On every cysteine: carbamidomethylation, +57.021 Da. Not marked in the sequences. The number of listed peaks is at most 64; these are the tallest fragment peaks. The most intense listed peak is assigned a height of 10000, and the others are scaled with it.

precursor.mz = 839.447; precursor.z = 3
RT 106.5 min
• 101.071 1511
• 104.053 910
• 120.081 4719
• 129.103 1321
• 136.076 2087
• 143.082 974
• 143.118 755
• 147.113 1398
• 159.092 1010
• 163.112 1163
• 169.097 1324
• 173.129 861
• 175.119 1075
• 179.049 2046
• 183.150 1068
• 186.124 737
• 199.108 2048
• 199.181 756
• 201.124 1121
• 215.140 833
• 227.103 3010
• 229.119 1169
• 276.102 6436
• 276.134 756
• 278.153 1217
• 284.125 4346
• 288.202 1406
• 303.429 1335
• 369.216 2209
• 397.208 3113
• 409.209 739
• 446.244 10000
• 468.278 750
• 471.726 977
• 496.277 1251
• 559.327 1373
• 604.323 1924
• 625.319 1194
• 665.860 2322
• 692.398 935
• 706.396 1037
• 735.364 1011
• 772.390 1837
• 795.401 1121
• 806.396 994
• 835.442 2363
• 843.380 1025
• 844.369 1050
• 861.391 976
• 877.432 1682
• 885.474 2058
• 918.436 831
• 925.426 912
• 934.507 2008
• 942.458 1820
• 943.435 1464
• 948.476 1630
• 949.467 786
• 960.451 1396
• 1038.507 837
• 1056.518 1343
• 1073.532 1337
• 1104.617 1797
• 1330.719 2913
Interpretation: AAQGNNFGTVLIPEGLVEFIPAMK - very strong
Intensity explained: 61%; Bonds covered: 13 of 23; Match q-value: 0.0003; Measured neutral mass: 2515.319 Da; Residues the ladder does not order: Q3-T9, P13-E14, G15-L16, P21-A22
Peak annotations:
y1	147.113
y2	278.153
y4	446.244
y5	559.327
y6	706.396
y7	835.442
y8	934.507
y10	1104.617
y12	1330.719
y12^2+	665.860
b2	143.082
b9	861.391
b10	960.451
b11	1073.532
y1-18	129.103
b9-18	843.380
b9-17	844.369
b10-18	942.458
b10-17	943.435
b11-17	1056.518
int(PA)	169.097
int(TV-28)	173.129
int(PE-28)	199.108
int(TV)	201.124
int(PE)	227.103
int(VE)	229.119
int(PEG)	284.125
int(IPEG)	397.208
int(PEGLV)	496.277
int(PEGLVE)	625.319
immonium Q	101.071
immonium M	104.053
immonium F	120.081

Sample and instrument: For digestion, trypsin was used. Spectra were acquired by HCD fragmentation.